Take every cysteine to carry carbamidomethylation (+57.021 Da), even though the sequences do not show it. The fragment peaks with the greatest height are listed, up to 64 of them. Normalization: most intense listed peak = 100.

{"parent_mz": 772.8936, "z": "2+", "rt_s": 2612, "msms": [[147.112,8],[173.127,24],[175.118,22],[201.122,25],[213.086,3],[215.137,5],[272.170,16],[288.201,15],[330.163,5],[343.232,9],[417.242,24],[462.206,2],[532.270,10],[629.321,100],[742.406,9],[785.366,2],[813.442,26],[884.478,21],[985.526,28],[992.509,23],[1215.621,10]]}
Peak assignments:
  175.12 y1
  288.20 y2
  417.24 y3
  532.27 y4
  629.32 y5
  742.41 y6
  813.44 y7
  884.48 y8
  985.53 y9
  1215.62 y11
  201.12 b2
  330.16 b3
  785.37 b8-H2O
  173.13 a2
  213.09 int. PD
Suggested sequence: SLETETAAIPDELR, 99%
PTMs: none | Mass error: -0.2 ppm | Intensity explained: 84% | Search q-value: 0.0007 | Residues whose order the peaks leave open: S1-L2, T4-E5

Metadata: Digestion of the proteins employed trypsin. Note that the instrument was Q Exactive.